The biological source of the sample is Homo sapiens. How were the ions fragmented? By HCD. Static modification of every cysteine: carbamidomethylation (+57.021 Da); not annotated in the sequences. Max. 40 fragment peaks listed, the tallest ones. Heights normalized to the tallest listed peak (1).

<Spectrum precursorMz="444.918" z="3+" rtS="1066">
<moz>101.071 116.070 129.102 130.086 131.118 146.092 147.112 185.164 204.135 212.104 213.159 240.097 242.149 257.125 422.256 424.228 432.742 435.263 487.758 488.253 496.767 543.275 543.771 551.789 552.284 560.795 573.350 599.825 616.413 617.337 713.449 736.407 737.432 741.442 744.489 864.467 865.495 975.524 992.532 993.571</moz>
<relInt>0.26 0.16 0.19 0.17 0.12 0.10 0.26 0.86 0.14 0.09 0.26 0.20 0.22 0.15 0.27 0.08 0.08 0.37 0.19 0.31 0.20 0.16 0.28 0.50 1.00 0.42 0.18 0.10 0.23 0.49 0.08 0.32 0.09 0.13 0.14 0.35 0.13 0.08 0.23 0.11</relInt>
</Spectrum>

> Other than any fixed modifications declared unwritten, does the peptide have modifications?
No modifications to list.

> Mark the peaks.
[(101.07, "immonium Q"), (129.10, "y1-H2O"), (130.09, "y1-NH3"), (147.11, "y1"), (185.16, "a2"), (204.14, "y2"), (213.16, "b2"), (242.15, "int. LQ"), (257.13, "int. QQ"), (424.23, "y7-NH3++"), (432.74, "y7++"), (488.25, "y8-NH3++"), (496.77, "y8++"), (552.28, "y9-NH3++"), (560.80, "y9++"), (573.35, "y5"), (617.34, "y10++"), (736.41, "y6"), (864.47, "y7"), (992.53, "y8")]

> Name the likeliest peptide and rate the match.
VLQQQYNRVGK, near certain, 99%

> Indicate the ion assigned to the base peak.
m/z 552.284 = y9-NH3++; the last 9 residues (QQQYNRVGK), charge 2+ after loss of ammonia.